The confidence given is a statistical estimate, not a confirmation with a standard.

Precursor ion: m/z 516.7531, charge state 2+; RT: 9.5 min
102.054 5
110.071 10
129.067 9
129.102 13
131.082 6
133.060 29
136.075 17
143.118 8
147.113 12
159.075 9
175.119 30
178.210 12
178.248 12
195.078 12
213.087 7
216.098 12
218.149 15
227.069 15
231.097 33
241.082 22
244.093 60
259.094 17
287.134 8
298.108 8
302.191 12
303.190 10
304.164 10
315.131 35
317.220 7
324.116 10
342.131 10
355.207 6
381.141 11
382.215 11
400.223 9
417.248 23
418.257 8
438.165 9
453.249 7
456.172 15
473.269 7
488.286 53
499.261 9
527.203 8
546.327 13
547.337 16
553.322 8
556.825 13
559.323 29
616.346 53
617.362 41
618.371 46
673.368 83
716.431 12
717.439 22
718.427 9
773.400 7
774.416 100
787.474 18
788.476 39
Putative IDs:
* EETGGAALER (99%)
Chemical formula: C41H69N13O18
Calculated monoisotopic mass: 1031.4884 Da
Error: +3.2 ppm
Share of listed intensity explained: 45%
Bond coverage: 8 of 9
Protein match: Heat shock protein 90-1 (W0I5T2)
Order taken from the database: none
Annotation:
| m/z | ion |
|---|---|
| 102.054 | a1 |
| 129.067 | internal-GA |
| 175.119 | y1 |
| 216.098 | internal-TGG |
| 231.097 | a2 |
| 241.082 | b2-H2O |
| 259.094 | b2 |
| 287.134 | y2-NH3 |
| 304.164 | y2 |
| 342.131 | b3-H2O |
| 400.223 | y3-NH3 |
| 417.248 | y3 |
| 456.172 | b5-H2O |
| 488.286 | y4 |
| 559.323 | y5 |
| 616.346 | y6 |
| 673.368 | y7 |
| 774.416 | y8 |

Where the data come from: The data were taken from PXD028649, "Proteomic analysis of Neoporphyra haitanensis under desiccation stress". Source species: Pyropia haitanensis. The sample: material: thalli; treatment: hydrated (control). Protease for the digest: trypsin. Fragmentation was carried out by HCD, with Orbitrap Fusion Lumos as the instrument.